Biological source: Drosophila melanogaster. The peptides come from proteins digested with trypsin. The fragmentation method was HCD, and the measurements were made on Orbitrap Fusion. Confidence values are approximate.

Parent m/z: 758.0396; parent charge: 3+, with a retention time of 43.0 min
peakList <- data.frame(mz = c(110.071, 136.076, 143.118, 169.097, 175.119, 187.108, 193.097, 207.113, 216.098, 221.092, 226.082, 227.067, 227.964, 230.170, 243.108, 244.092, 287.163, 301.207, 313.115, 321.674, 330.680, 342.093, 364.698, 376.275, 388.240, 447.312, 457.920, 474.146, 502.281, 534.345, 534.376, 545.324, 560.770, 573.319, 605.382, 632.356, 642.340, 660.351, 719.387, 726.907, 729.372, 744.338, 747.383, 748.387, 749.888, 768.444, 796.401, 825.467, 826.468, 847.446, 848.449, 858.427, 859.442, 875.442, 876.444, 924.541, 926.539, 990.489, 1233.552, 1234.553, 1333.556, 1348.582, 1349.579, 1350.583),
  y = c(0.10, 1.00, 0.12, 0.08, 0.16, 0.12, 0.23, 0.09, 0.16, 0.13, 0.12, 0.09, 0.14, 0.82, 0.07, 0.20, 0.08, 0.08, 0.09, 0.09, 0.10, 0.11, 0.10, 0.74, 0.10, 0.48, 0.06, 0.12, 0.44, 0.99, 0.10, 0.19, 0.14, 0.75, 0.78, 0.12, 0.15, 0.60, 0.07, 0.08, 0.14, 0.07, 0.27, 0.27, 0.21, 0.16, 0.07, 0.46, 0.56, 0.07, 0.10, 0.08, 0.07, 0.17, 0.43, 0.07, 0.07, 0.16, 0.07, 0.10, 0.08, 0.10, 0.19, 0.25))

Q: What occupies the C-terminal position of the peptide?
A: Lysine, i.e. K.

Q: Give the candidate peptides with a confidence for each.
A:
* [TMT6plex]-ASNASSQNEDDVGYASAK[TMT6plex] (0.99)

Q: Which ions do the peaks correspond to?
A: imm. Y at 136.076 | y3 at 534.345 | cleaved tag at 230.170 | y4 at 605.382 | b4 at 573.319 | y1 at 376.275 | b5 at 660.351 | y2 at 447.312 | y6 at 825.467 | b3 at 502.281 | b6 at 747.383 | int. GY-CO at 193.097 | int. NE at 244.092 | a4 at 545.324 | b7 at 875.442 | int. SQ at 216.098 | y5 at 768.444 | b5-H2O at 642.340 | b6-H2O at 729.372 | int. GY at 221.092 | int. NE-H2O at 226.082 | a5 at 632.356 | int. NEDD at 474.146 | b2 at 388.240 | b10 iso1 at 1234.553 | b11 at 1348.582 | b1 at 301.207 | a6 at 719.387 | y7 at 924.541 | a7 at 847.446 | b10 at 1233.552 | int. QN at 243.108